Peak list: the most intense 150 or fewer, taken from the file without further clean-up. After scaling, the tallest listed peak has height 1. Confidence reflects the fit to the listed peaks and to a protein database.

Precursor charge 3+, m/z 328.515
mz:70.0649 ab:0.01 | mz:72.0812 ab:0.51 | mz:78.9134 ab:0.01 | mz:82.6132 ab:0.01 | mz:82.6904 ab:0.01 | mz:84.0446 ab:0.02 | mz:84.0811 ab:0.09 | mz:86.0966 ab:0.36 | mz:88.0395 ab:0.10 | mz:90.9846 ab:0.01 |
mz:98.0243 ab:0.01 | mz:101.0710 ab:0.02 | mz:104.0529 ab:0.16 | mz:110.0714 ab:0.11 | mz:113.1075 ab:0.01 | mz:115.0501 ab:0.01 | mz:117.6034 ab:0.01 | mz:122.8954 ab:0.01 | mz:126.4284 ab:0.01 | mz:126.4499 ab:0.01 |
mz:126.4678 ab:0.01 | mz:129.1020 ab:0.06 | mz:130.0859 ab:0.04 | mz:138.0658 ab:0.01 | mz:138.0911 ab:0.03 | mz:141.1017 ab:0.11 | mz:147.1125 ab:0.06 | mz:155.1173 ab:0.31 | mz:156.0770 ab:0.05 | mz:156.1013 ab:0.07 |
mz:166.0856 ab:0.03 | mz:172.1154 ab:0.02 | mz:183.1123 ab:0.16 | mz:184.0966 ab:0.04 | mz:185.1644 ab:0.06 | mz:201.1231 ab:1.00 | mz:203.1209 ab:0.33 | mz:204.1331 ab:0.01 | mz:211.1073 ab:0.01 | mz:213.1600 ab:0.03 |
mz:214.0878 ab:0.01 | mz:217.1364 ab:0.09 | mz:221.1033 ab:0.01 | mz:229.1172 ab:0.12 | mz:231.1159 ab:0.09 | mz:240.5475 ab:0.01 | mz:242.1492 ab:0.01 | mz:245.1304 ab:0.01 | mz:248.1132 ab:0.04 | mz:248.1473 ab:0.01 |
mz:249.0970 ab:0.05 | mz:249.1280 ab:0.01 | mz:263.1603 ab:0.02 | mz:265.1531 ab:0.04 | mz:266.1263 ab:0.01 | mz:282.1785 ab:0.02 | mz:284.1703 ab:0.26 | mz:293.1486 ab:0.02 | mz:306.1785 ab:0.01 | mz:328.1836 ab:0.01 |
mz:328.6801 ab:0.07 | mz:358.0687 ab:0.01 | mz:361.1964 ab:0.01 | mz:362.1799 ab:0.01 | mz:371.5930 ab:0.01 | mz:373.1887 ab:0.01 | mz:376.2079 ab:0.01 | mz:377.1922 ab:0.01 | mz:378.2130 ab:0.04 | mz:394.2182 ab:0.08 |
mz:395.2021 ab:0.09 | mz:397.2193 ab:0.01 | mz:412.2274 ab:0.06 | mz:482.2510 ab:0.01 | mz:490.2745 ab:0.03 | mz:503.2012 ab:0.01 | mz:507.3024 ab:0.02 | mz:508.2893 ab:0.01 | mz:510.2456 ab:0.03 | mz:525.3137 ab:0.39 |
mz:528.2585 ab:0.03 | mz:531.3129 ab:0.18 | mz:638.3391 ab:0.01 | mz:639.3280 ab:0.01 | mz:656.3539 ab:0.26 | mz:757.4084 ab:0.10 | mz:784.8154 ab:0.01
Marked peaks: 147.1125: y(1) +K, 284.1703: y(2) +H, 412.2274: y(3) +Q, 525.3137: y(4) +L, 263.1603: y(4)^2+, 656.3539: y(5) +M, 378.2130: y(6)^2+ +V, 229.1172: b(2) +DL, 129.1020: y(1)-H2O, 130.0859: y(1)-NH3, 394.2182: y(3)-H2O, 395.2021: y(3)-NH3, 507.3024: y(4)-H2O, 508.2893: y(4)-NH3, 639.3280: y(5)-NH3, 211.1073: b(2)-H2O, 88.0395: a(1), 201.1231: a(2), 185.1644: LV-CO internal, 203.1209: VM-CO internal, 213.1600: LV internal, 217.1364: ML-CO internal, 231.1159: VM internal, 242.1492: LQ internal, 245.1304: ML internal, 266.1263: QH internal, 373.1887: MLQ internal, 510.2456: MLQH internal, 72.0812: imm. V, 84.0446: imm. Q-NH3, 84.0811: imm. K-NH3, 86.0966: imm. L/I, 101.0710: imm. Q, 104.0529: imm. M, 110.0714: imm. H
Rank 1: DLVMLQHK - 99%
Mods: none
Intensity explained: 73%
Source protein: Saccharopine dehydrogenase [NADP(+), L-glutamate-forming] (SMACR_02595, A0A8S9A061)
Species: Sordaria macrospora

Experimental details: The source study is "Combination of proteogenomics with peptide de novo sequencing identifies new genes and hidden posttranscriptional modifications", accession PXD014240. Species sampled: Sordaria macrospora. The sample: strain: R19027 (wild type); genotype: wild type; genome: PRJNA391581; material: mycelium; time: 7 days; medium: BMM liquid medium; method: trypsin digestion, pH 8. Proteins were subjected to digestion with trypsin.